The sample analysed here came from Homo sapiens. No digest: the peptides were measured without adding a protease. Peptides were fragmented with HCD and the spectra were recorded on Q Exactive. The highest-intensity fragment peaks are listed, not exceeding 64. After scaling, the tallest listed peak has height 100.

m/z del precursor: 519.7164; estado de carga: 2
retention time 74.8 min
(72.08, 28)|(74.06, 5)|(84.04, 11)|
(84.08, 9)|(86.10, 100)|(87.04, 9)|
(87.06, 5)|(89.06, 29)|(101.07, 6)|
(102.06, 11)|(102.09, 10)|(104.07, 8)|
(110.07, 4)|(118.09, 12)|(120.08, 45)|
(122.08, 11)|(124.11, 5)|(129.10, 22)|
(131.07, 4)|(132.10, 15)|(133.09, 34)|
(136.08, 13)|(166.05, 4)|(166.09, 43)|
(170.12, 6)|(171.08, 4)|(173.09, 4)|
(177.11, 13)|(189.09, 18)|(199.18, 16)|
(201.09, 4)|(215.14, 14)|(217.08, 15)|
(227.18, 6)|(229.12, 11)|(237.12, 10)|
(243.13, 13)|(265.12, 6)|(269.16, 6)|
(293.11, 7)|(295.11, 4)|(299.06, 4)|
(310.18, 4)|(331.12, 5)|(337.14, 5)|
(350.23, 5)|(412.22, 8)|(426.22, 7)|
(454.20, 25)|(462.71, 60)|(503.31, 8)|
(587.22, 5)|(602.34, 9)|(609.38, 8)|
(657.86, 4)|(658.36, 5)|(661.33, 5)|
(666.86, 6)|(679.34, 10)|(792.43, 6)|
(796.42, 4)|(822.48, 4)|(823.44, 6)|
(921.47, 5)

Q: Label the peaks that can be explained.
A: 166.09 (y1), 237.12 (y2), 293.11 (b2), 587.22 (b4), 265.12 (a2), 84.04 (Imm-E-H2O), 101.07 (Imm-Q), 102.06 (Imm-E), 120.08 (Imm-F), 136.08 (Imm-Y)

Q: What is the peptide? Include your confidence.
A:
* YEFM(+15.99)SQAF (prob. 0.95)